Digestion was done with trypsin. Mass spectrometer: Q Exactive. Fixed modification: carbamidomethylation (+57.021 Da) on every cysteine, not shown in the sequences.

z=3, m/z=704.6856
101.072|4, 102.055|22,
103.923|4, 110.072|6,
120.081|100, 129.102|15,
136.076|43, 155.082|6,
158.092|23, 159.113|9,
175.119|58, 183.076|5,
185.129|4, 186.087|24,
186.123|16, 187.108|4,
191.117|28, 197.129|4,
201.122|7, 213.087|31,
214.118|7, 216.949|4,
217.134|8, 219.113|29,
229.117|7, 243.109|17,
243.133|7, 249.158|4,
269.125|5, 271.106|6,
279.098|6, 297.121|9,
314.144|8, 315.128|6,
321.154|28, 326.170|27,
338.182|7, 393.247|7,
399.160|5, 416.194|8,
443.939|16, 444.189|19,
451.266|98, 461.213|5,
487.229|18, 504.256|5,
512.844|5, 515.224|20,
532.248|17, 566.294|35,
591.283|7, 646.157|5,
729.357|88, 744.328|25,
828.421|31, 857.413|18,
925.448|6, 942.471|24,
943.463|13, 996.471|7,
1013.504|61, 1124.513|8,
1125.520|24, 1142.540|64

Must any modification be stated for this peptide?
No reportable modification.

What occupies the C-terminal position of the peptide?
Residue: arginine (R).

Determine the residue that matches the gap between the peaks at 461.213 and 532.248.
gap=71.035; residue=alanine (A); residue mass=71.037

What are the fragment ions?
102.055 [Imm-E], 120.081 [Imm-F], 136.076 [Imm-Y], 158.092 [y1-NH3], 175.119 [y1], 186.087 [int(NA)], 186.123 [int(NV-CO)], 191.117 [a2], 201.122 [int(DL-CO)], 213.087 [int(PD)], 214.118 [int(NV)], 219.113 [b2], 229.117 [int(DL)], 243.109 [int(AGN)], 243.133 [int(IE)], 279.098 [int(YD)], 297.121 [int(EAN-H2O)], 314.144 [int(AAGN)], 315.128 [int(EAN)], 321.154 [y2-NH3], 326.170 [int(PDL)], 338.182 [y2], 444.189 [b5-NH3], 451.266 [y3], 461.213 [b5], 504.256 [a6], 515.224 [b6-NH3], 532.248 [b6], 566.294 [y4], 729.357 [y5], 744.328 [b8], 828.421 [y6], 857.413 [b9], 925.448 [y7-NH3], 942.471 [y7], 996.471 [y8-NH3], 1013.504 [y8], 1125.520 [y9-NH3], 1142.540 [y9]

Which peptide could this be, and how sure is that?
FAAGNAPDLIEANVYDIYR
Confidence: 0.99

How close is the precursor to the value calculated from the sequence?
From the calculated m/z, 704.6847, an error of +1.2 ppm follows.

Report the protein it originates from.
ABC transporter, solute-binding protein (FUT82_12855, A0A0B7H1U7, Treponema phagedenis), residues 81 to 99.